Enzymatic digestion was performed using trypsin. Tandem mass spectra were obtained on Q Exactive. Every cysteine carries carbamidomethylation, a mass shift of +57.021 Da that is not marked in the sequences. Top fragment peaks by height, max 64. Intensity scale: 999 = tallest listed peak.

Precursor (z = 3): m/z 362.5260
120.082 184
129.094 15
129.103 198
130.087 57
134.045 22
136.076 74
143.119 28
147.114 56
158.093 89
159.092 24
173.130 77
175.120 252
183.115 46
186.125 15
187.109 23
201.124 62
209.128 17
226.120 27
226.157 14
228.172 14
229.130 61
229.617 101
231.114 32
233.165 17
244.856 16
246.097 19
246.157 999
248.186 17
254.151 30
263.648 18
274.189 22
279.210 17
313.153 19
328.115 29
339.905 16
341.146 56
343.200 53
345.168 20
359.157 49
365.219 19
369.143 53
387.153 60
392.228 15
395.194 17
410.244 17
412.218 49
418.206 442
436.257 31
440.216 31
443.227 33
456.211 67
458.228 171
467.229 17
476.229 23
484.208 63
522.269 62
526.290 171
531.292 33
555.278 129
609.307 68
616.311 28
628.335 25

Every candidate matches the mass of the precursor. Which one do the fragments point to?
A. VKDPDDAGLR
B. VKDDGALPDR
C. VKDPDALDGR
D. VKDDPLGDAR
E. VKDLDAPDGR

The answer is D. b and y ions with a match: 5 for A, 6 for B, 5 for C, 9 for D and 3 for E.

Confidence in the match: near certain
Peak assignments: y1-NH3 (158.093) | y1 (175.120) | b2 (228.172) | y2-NH3 (229.130) | b4^2+ (229.617) | y2 (246.157) | internal DDP (328.115) | b3 (343.200) | internal KDD (359.157) | y4 (418.206) | b4-H2O (440.216) | internal KDDP (456.211) | b4 (458.228) | y5 (531.292) | b5 (555.278)